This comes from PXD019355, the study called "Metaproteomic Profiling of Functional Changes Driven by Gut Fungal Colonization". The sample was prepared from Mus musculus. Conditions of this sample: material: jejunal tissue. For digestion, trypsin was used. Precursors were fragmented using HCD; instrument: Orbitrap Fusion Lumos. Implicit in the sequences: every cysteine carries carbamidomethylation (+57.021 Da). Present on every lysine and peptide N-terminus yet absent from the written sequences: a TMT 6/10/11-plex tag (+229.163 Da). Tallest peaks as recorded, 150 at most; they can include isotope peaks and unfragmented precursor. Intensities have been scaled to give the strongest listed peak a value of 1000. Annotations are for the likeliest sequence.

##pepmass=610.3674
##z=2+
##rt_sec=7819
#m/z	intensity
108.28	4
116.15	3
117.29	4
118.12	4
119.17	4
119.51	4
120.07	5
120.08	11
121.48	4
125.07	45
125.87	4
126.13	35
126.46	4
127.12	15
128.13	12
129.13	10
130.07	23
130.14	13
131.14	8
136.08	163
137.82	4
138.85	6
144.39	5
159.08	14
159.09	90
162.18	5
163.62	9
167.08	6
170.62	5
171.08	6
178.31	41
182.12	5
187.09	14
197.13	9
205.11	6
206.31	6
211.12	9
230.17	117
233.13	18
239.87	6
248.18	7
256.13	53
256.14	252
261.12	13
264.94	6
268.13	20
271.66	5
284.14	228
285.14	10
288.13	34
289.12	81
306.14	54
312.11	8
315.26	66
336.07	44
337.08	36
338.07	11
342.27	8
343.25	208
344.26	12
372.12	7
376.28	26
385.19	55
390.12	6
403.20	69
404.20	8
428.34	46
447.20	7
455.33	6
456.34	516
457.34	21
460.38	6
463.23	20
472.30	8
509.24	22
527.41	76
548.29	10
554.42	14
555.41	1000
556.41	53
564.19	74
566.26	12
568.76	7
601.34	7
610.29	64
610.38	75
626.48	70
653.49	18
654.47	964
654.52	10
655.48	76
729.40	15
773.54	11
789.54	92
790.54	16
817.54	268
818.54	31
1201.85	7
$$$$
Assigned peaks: {"120.07": "y1 +T", "306.14": "y2 +W", "403.20": "y3 +P", "566.26": "y4 +Y", "343.25": "b1 +L", "456.34": "b2 +L", "555.41": "b3 +V", "654.47": "b4 +V", "817.54": "b5 +Y", "288.13": "y2-H2O", "385.19": "y3-H2O", "315.26": "a1", "428.34": "a2", "527.41": "a3", "626.48": "a4", "789.54": "a5", "233.13": "internal YP-CO", "256.14": "internal PW-CO", "261.12": "internal YP", "284.14": "internal PW", "447.20": "internal YPW", "136.08": "imm Y", "159.09": "imm W", "230.17": "cleaved tag", "126.13": "reporter", "127.12": "reporter", "128.13": "reporter", "129.13": "reporter", "130.14": "reporter", "131.14": "reporter", "285.14": "internal PW isotope", "344.26": "b1 isotope", "404.20": "y3 isotope", "457.34": "b2 isotope", "556.41": "b3 isotope", "655.48": "b4 isotope", "790.54": "a5 isotope", "818.54": "b5 isotope"}
Hits: {"LLVVYPWT": "firm, 99%"}
Modified residues: only the fixed ones; Chemical formula: C59[13C]4H95N10[15N]O13; Calculated mass: 1218.7215 Da; Intensity explained: 83%; Backbone bonds with an ion: 7 of 7; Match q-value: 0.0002; Observed mass: 1218.720 Da; Cleavage: one end was not made by the enzyme; Residues the ladder does not order: none